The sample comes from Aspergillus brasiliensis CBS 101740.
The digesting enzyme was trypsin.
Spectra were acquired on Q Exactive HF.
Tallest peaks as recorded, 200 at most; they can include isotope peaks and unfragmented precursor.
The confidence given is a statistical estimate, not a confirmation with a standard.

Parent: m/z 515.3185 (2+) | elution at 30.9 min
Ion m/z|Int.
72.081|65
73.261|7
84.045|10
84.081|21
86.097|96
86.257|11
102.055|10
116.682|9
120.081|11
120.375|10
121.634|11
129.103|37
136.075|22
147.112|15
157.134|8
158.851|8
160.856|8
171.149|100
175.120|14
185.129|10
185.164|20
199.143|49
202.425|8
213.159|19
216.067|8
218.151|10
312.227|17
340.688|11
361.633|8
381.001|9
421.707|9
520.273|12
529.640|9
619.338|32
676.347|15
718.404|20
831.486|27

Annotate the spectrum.
y1 +K (147.112) | y5 (520.273) | y6 +V (619.338) | y7 +V (718.404) | y8 +L (831.486) | b2 +VV (199.143) | b3 +L (312.227) | y1-H2O (129.103) | a2 (171.149) | internal VL-CO (185.164) | internal VL (213.159) | imm(V) (72.081) | imm(K-NH3) (84.081) | imm(L/I) (86.097)

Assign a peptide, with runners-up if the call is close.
{"VVLVVNTASK": "99%"}

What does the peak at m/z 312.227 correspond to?
m/z 312.227 is identified as b3, representing the first 3 residues (VVL), charge 1+.

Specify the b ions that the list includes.
b2 and b3.

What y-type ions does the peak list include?
y1, y5, y6, y7 and y8.